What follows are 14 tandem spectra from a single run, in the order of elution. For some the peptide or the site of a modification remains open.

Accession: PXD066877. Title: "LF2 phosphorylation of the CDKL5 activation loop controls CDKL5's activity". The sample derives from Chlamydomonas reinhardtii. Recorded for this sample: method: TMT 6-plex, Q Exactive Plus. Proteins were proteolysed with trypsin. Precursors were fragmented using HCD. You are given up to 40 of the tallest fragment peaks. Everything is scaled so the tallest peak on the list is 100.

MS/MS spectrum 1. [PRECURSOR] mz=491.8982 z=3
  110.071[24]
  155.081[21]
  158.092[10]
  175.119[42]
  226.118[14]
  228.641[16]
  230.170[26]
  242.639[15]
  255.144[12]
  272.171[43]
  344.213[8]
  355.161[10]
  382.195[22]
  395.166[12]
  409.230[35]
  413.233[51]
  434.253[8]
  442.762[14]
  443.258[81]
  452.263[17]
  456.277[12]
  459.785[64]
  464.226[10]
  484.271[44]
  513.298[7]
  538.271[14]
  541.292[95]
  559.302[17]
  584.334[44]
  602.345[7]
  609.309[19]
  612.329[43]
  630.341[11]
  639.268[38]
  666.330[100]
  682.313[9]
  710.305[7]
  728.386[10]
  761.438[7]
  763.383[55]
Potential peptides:
#1 [TMT6plex]-GGS[Phospho]AGAPGAEHPR selected as M+1 90%
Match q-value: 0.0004 | Measured neutral mass: 1472.673 Da (M+1 peak)
Annotation: 175.119 y(1) +R; 272.171 y(2) +P; 409.230 y(3) +H; 538.271 y(4) +E; 609.309 y(5) +A; 666.330 y(6) +G; 763.383 y(7) +P; 382.195 y(7)(2+); 344.213 b(2) +[TMT6plex]-GG; 639.268 b(5) +S[Phospho]AG; 710.305 b(6) +A; 158.092 y(1)-NH3; 255.144 y(2)-NH3; 413.233 b(3)-H3PO4; 484.271 b(4)-H3PO4; 541.292 b(5)-H3PO4; 612.329 b(6)-H3PO4; 682.313 a(6); 155.081 internal-PG; 226.118 internal-GAP; 355.161 internal-PGAE; 395.166 internal-GAEH; 110.071 H immonium; 230.170 whole tag

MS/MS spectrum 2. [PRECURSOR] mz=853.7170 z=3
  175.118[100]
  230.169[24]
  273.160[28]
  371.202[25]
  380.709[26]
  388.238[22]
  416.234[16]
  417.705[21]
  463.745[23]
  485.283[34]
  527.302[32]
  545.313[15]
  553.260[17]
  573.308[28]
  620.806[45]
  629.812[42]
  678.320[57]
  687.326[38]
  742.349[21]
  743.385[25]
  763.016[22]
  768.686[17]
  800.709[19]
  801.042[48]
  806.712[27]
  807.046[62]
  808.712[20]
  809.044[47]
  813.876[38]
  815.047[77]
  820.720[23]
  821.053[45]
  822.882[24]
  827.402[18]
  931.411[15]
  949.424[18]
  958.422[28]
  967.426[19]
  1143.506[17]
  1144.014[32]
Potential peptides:
#1 [TMT6plex]-GESTRPS[Phospho]AAGDDVGDSSDVRDR selected as M+1 85%
Measured neutral mass: 2558.129 Da (M+1 peak)
Annotation: 175.118 y(1) +R; 545.313 y(4) +VRD; 273.160 y(4)(2+); 417.705 y(7)(2+) +SSD; 949.424 y(8) +D; 553.260 y(10)(2+) +VG; 416.234 b(2) +[TMT6plex]-GE; 380.709 b(5)(2+) +STR; 527.302 y(4)-H2O; 931.411 y(8)-H2O; 743.385 b(5)-NH3; 463.745 b(7)-H3PO4(2+); 620.806 b(11)-H3PO4(2+); 678.320 b(12)-H3PO4(2+); 813.876 b(15)-H3PO4(2+); 958.422 b(18)-H3PO4(2+); 388.238 a(2); 820.720 parent-H3PO4(3+); 371.202 internal-DVR; 230.169 whole tag; 821.053 parent-H3PO4(3+) 13C

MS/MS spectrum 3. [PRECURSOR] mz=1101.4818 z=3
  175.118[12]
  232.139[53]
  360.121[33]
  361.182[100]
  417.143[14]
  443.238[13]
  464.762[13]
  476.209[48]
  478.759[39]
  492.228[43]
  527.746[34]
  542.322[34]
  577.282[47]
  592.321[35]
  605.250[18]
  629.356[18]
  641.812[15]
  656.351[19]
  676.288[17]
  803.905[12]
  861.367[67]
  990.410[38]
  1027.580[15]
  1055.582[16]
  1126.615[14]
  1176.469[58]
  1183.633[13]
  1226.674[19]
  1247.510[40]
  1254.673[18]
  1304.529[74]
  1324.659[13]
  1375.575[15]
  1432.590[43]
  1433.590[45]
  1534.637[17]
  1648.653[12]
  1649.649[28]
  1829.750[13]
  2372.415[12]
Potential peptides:
#1 [TMT6plex]-RSS[Phospho]SAAGGAVAGAGPM[Oxidation]DTGAGAGEEGQAEDEGR selected as M+1 40%
#2 [TMT6plex]-RS[Phospho]SSAAGGAVAGAGPM[Oxidation]DTGAGAGEEGQAEDEGR selected as M+1 30%
#3 [TMT6plex]-RSSS[Phospho]AAGGAVAGAGPM[Oxidation]DTGAGAGEEGQAEDEGR selected as M+1 25%
These differ only in where the modification sits.
Measured neutral mass: 3301.424 Da (M+1 peak)
Annotation (first sequence): 175.118 y(1) +R; 232.139 y(2) +G; 361.182 y(3) +E; 476.209 y(4) +D; 605.250 y(5) +E; 676.288 y(6) +A; 861.367 y(8) +GQ; 990.410 y(9) +E; 1176.469 y(11) +GE; 1247.510 y(12) +A; 1304.529 y(13) +G; 1375.575 y(14) +A; 1432.590 y(15) +G; 1648.653 y(17) +DT; 492.228 b(8)(2+); 527.746 b(9)(2+) +A; 577.282 b(10)(2+) +V; 542.322 b(3)-H3PO4; 629.356 b(4)-H3PO4; 443.238 b(8)-H3PO4(2+); 478.759 b(9)-H3PO4(2+); 1055.582 b(10)-H3PO4; 1126.615 b(11)-H3PO4; 1183.633 b(12)-H3PO4; 592.321 b(12)-H3PO4(2+); 1254.673 b(13)-H3PO4; 656.351 b(14)-H3PO4(2+); 360.121 internal-PM[Oxidation]D; 417.143 internal-GPM[Oxidation]D; 1433.590 y(15) 13C; 1649.649 y(17) 13C

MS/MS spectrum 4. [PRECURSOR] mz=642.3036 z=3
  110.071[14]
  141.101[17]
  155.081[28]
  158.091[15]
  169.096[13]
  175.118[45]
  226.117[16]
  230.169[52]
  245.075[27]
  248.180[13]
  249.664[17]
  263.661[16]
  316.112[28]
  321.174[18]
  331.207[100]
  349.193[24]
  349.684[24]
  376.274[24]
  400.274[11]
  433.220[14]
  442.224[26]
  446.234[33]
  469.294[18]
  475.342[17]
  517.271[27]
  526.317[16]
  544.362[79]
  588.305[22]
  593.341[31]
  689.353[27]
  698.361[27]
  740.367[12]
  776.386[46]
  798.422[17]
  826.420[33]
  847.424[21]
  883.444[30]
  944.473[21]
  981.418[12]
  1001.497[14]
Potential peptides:
#1 [TMT6plex]-GIS[Phospho]GDGQGPASTAAN[Deamidated]GVR 90%
Error: -0.0 ppm | Measured neutral mass: 1923.889 Da
Annotation: 175.118 y(1) +R; 331.207 y(3) +GV; 446.234 y(4) +N[Deamidated]; 517.271 y(5) +A; 588.305 y(6) +A; 689.353 y(7) +T; 776.386 y(8) +S; 847.424 y(9) +A; 944.473 y(10) +P; 1001.497 y(11) +G; 400.274 b(2) +[TMT6plex]-GI; 981.418 b(8); 158.091 y(1)-NH3; 469.294 b(3)-H3PO4; 526.317 b(4)-H3PO4; 698.361 b(6)-H3PO4; 826.420 b(7)-H3PO4; 883.444 b(8)-H3PO4; 141.101 internal-PA-CO; 155.081 internal-GP; 169.096 internal-PA; 226.117 internal-GPA; 230.169 whole tag

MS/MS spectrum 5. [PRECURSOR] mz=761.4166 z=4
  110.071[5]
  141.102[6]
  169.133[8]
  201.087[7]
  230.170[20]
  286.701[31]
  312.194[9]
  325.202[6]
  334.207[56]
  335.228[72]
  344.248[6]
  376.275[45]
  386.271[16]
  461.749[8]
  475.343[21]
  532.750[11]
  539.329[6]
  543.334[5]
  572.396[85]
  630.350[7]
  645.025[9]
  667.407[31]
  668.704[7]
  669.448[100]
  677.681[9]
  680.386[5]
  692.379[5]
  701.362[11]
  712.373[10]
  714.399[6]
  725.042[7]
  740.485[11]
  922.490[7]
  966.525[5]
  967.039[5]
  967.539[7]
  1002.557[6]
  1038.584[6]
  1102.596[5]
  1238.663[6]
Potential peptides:
#1 [TMT6plex]-RPT[Phospho]TPSN[Deamidated]GK[TMT6plex]PGAAAGAGAAEAPPVK[TMT6plex] selected as M+1 90%
Measured neutral mass: 3041.637 Da (M+1 peak)
Annotation: 376.275 y(1) +K[TMT6plex]; 475.343 y(2) +V; 572.396 y(3) +P; 286.701 y(3)(2+); 669.448 y(4) +P; 335.228 y(4)(2+); 740.485 y(5) +A; 386.271 b(1) +[TMT6plex]-R; 532.750 b(7)(2+); 677.681 b(17)(3+); 701.362 b(18)(3+) +A; 725.042 b(19)(3+) +A; 1038.584 y(19)-NH3(2+); 667.407 b(4)-H3PO4; 334.207 b(4)-H3PO4(2+); 966.525 b(7)-H3PO4; 967.039 b(17)-H3PO4(2+); 1002.557 b(18)-H3PO4(2+); 1102.596 b(20)-H3PO4(2+); 201.087 internal-AE; 714.399 internal-PSN[Deamidated]GK[TMT6plex]; 230.170 whole tag; 967.539 b(17)-H3PO4(2+) 13C

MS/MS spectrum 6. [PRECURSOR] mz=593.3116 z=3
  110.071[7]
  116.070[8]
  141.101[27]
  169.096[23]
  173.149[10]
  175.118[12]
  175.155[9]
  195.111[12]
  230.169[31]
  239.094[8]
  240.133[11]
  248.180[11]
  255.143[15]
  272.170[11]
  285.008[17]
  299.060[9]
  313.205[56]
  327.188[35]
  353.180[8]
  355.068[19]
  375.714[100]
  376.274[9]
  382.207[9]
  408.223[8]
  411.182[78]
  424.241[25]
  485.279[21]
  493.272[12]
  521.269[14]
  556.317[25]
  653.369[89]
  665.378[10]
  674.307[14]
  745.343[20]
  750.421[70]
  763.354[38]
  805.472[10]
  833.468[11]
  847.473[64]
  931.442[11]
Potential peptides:
#1 [TMT6plex]-T[Phospho]PPSAPAPPPAAAAPR 99%
Error: +0.2 ppm | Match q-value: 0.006 | Measured neutral mass: 1776.913 Da
Annotation: 175.118 y(1) +R; 272.170 y(2) +P; 485.279 y(5) +AAA; 556.317 y(6) +A; 653.369 y(7) +P; 327.188 y(7)(2+); 750.421 y(8) +P; 375.714 y(8)(2+); 847.473 y(9) +P; 424.241 y(9)(2+); 411.182 b(1) +[TMT6plex]-T[Phospho]; 763.354 b(5); 931.442 b(7) +PA; 255.143 y(2)-NH3; 674.307 b(4)-H2O; 665.378 b(5)-H3PO4; 745.343 b(5)-H2O; 833.468 b(7)-H3PO4; 141.101 internal-AP-CO; 169.096 internal-AP; 195.111 internal-PP; 240.133 internal-APA; 353.180 internal-PPSA; 382.207 internal-PAAAA; 408.223 internal-PPAAA; 521.269 internal-PPSAPA; 230.169 whole tag

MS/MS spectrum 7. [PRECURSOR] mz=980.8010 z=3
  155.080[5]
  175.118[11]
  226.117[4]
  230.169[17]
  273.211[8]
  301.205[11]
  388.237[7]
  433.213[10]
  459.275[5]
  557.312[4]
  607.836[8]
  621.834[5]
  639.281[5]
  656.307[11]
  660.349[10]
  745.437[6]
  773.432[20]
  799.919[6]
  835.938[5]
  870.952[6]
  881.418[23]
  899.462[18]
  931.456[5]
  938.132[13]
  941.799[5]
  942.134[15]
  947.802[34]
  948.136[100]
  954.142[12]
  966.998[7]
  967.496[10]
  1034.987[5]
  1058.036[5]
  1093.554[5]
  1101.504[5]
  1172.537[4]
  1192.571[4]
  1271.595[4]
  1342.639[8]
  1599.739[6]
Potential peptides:
#1 [TMT6plex]-ASASGGIPSREPSTAAAGYPGAPGS[Phospho]GGGSR selected as M+1 90%
#2 [TMT6plex]-ASASGGIPSREPSTAAAGYPGAPGSGGGS[Phospho]R selected as M+1 5%
These differ only in where the modification sits.
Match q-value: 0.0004 | Measured neutral mass: 2939.381 Da (M+1 peak)
Annotation (first sequence): 175.118 y(1) +R; 433.213 y(5); 301.205 b(1) +[TMT6plex]-A; 388.237 b(2) +S; 459.275 b(3) +A; 660.349 b(6) +SGG; 773.432 b(7) +I; 557.312 b(10)(2+) +PSR; 621.834 b(11)(2+) +E; 799.919 b(15)(2+); 870.952 b(17)(2+) +AA; 899.462 b(18)(2+) +G; 1058.036 b(21)(2+) +YPG; 1093.554 b(22)(2+) +A; 656.307 y(8)-H3PO4; 881.418 y(11)-H3PO4; 1101.504 y(13)-H3PO4; 1172.537 y(14)-H3PO4; 1599.739 y(19)-H3PO4; 1034.987 y(23)-H3PO4(2+); 273.211 a(1); 745.437 a(7); 947.802 parent-H3PO4(3+); 155.080 internal-PG; 226.117 internal-PGA; 230.169 whole tag; 948.136 parent-H3PO4(3+) 13C

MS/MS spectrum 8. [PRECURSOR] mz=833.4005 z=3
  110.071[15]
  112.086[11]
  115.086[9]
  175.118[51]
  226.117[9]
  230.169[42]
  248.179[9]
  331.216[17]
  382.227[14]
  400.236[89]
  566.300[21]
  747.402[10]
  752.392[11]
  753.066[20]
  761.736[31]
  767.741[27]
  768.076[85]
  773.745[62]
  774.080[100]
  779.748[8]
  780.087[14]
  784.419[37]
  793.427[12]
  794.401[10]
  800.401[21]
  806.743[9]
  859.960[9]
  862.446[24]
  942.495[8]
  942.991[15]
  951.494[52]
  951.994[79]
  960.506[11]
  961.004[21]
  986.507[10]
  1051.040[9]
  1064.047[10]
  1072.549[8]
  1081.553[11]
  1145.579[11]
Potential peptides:
#1 [TMT6plex]-TS[Phospho]PSGVQASIGSRPQAPS[Phospho]PQR selected as M+1 25%
Measured neutral mass: 2497.180 Da (M+1 peak)
Annotation: 175.118 y(1) +R; 400.236 y(3) +PQ; 331.216 b(1) +[TMT6plex]-T; 566.300 y(5)-H3PO4; 862.446 y(8)-H3PO4; 951.494 y(19)-H3PO4(2+); 800.401 parent-H3PO4(3+); 112.086 R-NH3 immonium; 230.169 whole tag; 951.994 y(19)-H3PO4(2+) 13C

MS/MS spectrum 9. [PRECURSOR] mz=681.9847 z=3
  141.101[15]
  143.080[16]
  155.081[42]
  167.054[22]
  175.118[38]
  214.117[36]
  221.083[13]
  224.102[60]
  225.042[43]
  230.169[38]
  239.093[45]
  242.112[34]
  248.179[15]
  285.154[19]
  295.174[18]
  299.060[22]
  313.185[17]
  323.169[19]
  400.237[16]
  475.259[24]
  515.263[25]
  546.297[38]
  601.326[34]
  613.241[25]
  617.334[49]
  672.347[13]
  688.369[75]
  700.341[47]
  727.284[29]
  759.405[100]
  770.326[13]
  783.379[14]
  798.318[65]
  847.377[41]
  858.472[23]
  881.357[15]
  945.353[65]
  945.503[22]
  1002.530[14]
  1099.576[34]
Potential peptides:
#1 [TMT6plex]-T[Phospho]SN[Deamidated]GGAM[Oxidation]PGSVAAAAAAGTR 90%
Error: +1.3 ppm | Measured neutral mass: 2042.932 Da
Annotation: 175.118 y(1) +R; 475.259 y(5); 546.297 y(6) +A; 617.334 y(7) +A; 688.369 y(8) +A; 759.405 y(9) +A; 858.472 y(10) +V; 945.503 y(11) +S; 1002.530 y(12) +G; 1099.576 y(13) +P; 613.241 b(3) +[TMT6plex]-T[Phospho]SN[Deamidated]; 727.284 b(5) +GG; 798.318 b(6) +A; 945.353 b(7) +M[Oxidation]; 400.237 b(2)-H3PO4; 515.263 b(3)-H3PO4; 700.341 b(6)-H3PO4; 847.377 b(7)-H3PO4; 881.357 b(7)-CH4SO; 770.326 a(6); 143.080 internal-AA; 155.081 internal-PG; 214.117 internal-AAA; 224.102 internal-PGS-H2O; 242.112 internal-PGS; 285.154 internal-AAAA; 313.185 internal-VAAA; 230.169 whole tag

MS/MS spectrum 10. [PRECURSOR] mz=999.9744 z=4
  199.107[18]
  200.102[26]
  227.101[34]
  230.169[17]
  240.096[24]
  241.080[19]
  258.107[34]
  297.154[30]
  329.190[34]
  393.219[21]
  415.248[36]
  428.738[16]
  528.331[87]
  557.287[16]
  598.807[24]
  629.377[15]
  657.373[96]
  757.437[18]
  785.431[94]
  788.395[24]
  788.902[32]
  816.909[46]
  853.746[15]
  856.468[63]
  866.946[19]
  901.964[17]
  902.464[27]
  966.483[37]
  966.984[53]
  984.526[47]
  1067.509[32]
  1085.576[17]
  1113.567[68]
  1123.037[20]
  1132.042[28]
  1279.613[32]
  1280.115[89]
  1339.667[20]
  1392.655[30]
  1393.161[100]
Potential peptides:
#1 [TMT6plex]-AGGLEQAQEPEPAQQSDEAVGPGGPAPPSRSASQAAS[Phospho]R selected as M+2 30%
#2 [TMT6plex]-AGGLEQAQEPEPAQQSDEAVGPGGPAPPSRSAS[Phospho]QAASR selected as M+2 20%
#3 [TMT6plex]-AGGLEQAQEPEPAQQSDEAVGPGGPAPPSRS[Phospho]ASQAASR selected as M+2 15%
#4 [TMT6plex]-AGGLEQAQEPEPAQQSDEAVGPGGPAPPS[Phospho]RSASQAASR selected as M+2 15%
These differ only in where the modification sits.
Measured neutral mass: 3995.868 Da (M+2 peak)
Annotation (first sequence): 415.248 b(3) +[TMT6plex]-AGG; 528.331 b(4) +L; 657.373 b(5) +E; 785.431 b(6) +Q; 856.468 b(7) +A; 984.526 b(8) +Q; 1113.567 b(9) +E; 1339.667 b(11) +PE; 598.807 y(12)-H3PO4(2+); 788.395 y(17)-H3PO4(2+); 816.909 y(18)-H3PO4(2+); 901.964 y(20)-H3PO4(2+); 966.483 y(21)-H3PO4(2+); 1067.509 y(23)-H3PO4(2+); 1279.613 y(27)-H3PO4(2+); 1392.655 y(29)-H3PO4(2+); 629.377 a(5); 757.437 a(6); 1085.576 a(9); 199.107 internal-EP-CO; 200.102 internal-QA; 227.101 internal-EP; 240.096 internal-EQ-H2O; 258.107 internal-EQ; 297.154 internal-PAQ; 230.169 whole tag; 788.902 y(17)-H3PO4(2+) 13C; 902.464 y(20)-H3PO4(2+) 13C; 966.984 y(21)-H3PO4(2+) 13C; 1280.115 y(27)-H3PO4(2+) 13C; 1393.161 y(29)-H3PO4(2+) 13C

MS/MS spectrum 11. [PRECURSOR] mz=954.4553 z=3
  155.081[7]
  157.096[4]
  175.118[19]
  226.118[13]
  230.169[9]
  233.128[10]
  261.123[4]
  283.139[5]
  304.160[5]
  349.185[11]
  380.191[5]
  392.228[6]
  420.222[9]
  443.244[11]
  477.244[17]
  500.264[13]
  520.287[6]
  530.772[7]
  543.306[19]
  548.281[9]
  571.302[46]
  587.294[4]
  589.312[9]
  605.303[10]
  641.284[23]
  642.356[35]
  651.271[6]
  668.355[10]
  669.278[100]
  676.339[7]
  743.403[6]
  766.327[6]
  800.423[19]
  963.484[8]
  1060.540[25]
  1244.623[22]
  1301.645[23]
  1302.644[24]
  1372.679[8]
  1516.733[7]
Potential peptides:
#1 [TMT6plex]-SGS[Phospho]GAPPPGAGAGAGSAGPSPYGTPQIER selected as M+1 75%
#2 [TMT6plex]-S[Phospho]GSGAPPPGAGAGAGSAGPSPYGTPQIER selected as M+1 25%
These differ only in where the modification sits.
Measured neutral mass: 2860.344 Da (M+1 peak)
Annotation (first sequence): 175.118 y(1) +R; 304.160 y(2) +E; 642.356 y(5) +PQI; 743.403 y(6) +T; 800.423 y(7) +G; 963.484 y(8) +Y; 1060.540 y(9) +P; 530.772 y(9)(2+); 1244.623 y(11) +PS; 1301.645 y(12) +G; 1372.679 y(13) +A; 1516.733 y(15) +GS; 669.278 b(5); 766.327 b(6) +P; 443.244 b(3)-H3PO4; 500.264 b(4)-H3PO4; 571.302 b(5)-H3PO4; 651.271 b(5)-H2O; 668.355 b(6)-H3PO4; 641.284 a(5); 155.081 internal-PG; 226.118 internal-PQ; 233.128 internal-PY-CO; 261.123 internal-PY; 283.139 internal-PGAG; 349.185 internal-PPPG; 380.191 internal-PPGAG; 420.222 internal-PPPGA; 477.244 internal-PPPGAG; 230.169 whole tag; 1302.644 y(12) 13C

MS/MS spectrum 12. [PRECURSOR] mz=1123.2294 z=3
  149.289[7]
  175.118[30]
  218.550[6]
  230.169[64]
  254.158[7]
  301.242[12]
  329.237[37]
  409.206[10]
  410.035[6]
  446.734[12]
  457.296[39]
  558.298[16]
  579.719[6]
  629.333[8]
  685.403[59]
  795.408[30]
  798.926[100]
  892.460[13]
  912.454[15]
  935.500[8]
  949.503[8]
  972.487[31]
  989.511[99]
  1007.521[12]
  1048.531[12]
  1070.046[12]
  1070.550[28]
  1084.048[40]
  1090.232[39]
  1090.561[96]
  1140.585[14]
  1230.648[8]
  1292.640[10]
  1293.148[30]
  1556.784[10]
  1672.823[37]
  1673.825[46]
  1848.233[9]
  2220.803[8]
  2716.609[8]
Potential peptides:
#1 [TMT6plex]-VQIDYSPRPPVDGEQQGALPPPS[Phospho]APNTAR selected as M+1 99%
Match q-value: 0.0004 | Measured neutral mass: 3366.666 Da (M+1 peak)
Annotation: 175.118 y(1) +R; 558.298 y(5); 629.333 y(6) +A; 329.237 b(1) +[TMT6plex]-V; 457.296 b(2) +Q; 685.403 b(4) +ID; 935.500 b(6) +YS; 798.926 b(12)(2+); 1048.531 b(17)(2+); 1084.048 b(18)(2+) +A; 1140.585 b(19)(2+) +L; 795.408 y(8)-H3PO4; 892.460 y(9)-H3PO4; 446.734 y(9)-H3PO4(2+); 989.511 y(10)-H3PO4; 1230.648 y(13)-H3PO4; 1672.823 y(17)-H3PO4; 1292.640 y(25)-H3PO4(2+); 301.242 a(1); 1090.232 parent-H3PO4(3+); 254.158 internal-PR; 409.206 internal-PPVD; 230.169 whole tag; 1090.561 parent-H3PO4(3+) 13C; 1293.148 y(25)-H3PO4(2+) 13C; 1673.825 y(17)-H3PO4 13C

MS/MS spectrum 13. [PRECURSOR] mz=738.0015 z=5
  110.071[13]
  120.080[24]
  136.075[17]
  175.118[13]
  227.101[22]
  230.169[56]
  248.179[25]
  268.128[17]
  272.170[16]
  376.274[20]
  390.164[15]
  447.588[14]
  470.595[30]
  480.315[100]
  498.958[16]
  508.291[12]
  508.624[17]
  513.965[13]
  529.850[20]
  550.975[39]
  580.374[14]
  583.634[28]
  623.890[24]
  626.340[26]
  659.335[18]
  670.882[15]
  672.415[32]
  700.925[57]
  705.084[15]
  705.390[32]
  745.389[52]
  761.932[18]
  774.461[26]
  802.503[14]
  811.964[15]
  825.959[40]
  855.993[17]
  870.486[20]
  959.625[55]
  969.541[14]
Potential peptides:
#1 [TMT6plex]-DTALDTHK[TMT6plex]S[Phospho]IQPEYFGPSTVPEK[TMT6plex]K[TMT6plex] selected as M+1 90%
#2 [TMT6plex]-DTALDT[Phospho]HK[TMT6plex]SIQPEYFGPSTVPEK[TMT6plex]K[TMT6plex] selected as M+1 5%
These differ only in where the modification sits.
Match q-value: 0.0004 | Measured neutral mass: 3684.971 Da (M+1 peak)
Annotation (first sequence): 376.274 y(1) +K[TMT6plex]; 959.625 y(4) +PEK[TMT6plex]; 480.315 y(4)(2+); 529.850 y(5)(2+) +V; 580.374 y(6)(2+) +T; 623.890 y(7)(2+) +S; 672.415 y(8)(2+) +P; 700.925 y(9)(2+) +G; 774.461 y(10)(2+) +F; 855.993 y(11)(2+) +Y; 745.389 b(5); 670.882 b(8)(2+) +THK[TMT6plex]; 447.588 b(8)(3+); 583.634 b(11)(3+) +S[Phospho]IQ; 705.390 b(9)-H3PO4(2+); 761.932 b(10)-H3PO4(2+); 825.959 b(11)-H3PO4(2+); 227.101 internal-PE; 390.164 internal-PEY; 110.071 H immonium; 120.080 F immonium; 136.075 Y immonium; 230.169 whole tag

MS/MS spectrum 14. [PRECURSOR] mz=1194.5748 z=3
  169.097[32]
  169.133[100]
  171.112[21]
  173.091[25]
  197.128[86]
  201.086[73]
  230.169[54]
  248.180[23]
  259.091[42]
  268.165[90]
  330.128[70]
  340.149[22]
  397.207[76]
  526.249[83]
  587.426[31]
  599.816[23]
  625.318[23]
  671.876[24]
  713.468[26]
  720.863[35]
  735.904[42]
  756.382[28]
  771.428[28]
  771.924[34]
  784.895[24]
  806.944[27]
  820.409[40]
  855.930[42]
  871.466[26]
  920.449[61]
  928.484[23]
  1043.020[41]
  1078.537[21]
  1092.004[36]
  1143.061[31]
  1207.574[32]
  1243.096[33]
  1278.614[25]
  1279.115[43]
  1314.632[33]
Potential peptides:
#1 [TMT6plex]-K[TMT6plex]GS[Phospho]TSGAAAGNAGAAEGGGGDAEEAAAPVAEEVAAA selected as M+1 55%
#2 [TMT6plex]-K[TMT6plex]GSTS[Phospho]GAAAGNAGAAEGGGGDAEEAAAPVAEEVAAA selected as M+1 20%
#3 [TMT6plex]-K[TMT6plex]GST[Phospho]SGAAAGNAGAAEGGGGDAEEAAAPVAEEVAAA selected as M+1 10%
These differ only in where the modification sits.
Measured neutral mass: 3580.703 Da (M+1 peak)
Annotation (first sequence): 587.426 b(1) +[TMT6plex]-K[TMT6plex]; 599.816 b(8)(2+); 720.863 b(11)(2+) +AGN; 756.382 b(12)(2+) +A; 784.895 b(13)(2+) +G; 820.409 b(14)(2+) +A; 855.930 b(15)(2+) +A; 920.449 b(16)(2+) +E; 1092.004 b(21)(2+); 713.468 b(3)-H3PO4; 671.876 b(11)-H3PO4(2+); 735.904 b(13)-H3PO4(2+); 771.428 b(14)-H3PO4(2+); 806.944 b(15)-H3PO4(2+); 871.466 b(16)-H3PO4(2+); 928.484 b(18)-H3PO4(2+); 1043.020 b(21)-H3PO4(2+); 1078.537 b(22)-H3PO4(2+); 1143.061 b(23)-H3PO4(2+); 1207.574 b(24)-H3PO4(2+); 1243.096 b(25)-H3PO4(2+); 1278.614 b(26)-H3PO4(2+); 169.097 internal-AP; 169.133 internal-PV-CO; 171.112 internal-VA; 173.091 internal-AE-CO; 197.128 internal-PV; 201.086 internal-AE; 259.091 internal-EE; 268.165 internal-APV; 330.128 internal-AEE; 397.207 internal-PVAE; 526.249 internal-PVAEE; 625.318 internal-PVAEEV; 230.169 whole tag; 771.924 b(14)-H3PO4(2+) 13C; 1279.115 b(26)-H3PO4(2+) 13C